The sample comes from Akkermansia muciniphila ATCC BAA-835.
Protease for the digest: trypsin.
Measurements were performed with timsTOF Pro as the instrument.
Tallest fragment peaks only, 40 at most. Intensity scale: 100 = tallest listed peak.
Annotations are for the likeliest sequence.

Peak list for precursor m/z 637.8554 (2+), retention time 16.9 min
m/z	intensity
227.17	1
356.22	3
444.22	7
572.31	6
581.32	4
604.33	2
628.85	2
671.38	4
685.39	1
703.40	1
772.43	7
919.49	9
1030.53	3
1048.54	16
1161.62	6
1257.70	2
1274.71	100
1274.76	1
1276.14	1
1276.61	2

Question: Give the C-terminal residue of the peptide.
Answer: It is arginine (R).

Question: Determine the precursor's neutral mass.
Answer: Mass (neutral) 1273.696 Da, computed as (m/z − 1.00728) × 2.

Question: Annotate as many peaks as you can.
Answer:
444.22 → y4
572.31 → y5 +K
671.38 → y6 +V
772.43 → y7 +T
919.49 → y8 +F
1048.54 → y9 +E
1161.62 → y10 +I
581.32 → y10^2
227.17 → b2 +LI
356.22 → b3 +E
604.33 → b5 +FT
703.40 → b6 +V
1030.53 → y9-H2O
685.39 → b6-H2O
628.85 → prec-H2O^2
1274.71 → prec

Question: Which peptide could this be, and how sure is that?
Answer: LIEFTVKPGDR
P(correct): 99%

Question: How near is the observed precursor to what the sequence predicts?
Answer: Calc. m/z 637.8588, error -5.3 ppm.

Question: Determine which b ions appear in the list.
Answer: b2, b3, b5 and b6.

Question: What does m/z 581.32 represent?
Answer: The annotation at m/z 581.32 is y10^2, which stands for the last 10 residues (IEFTVKPGDR), charge 2+.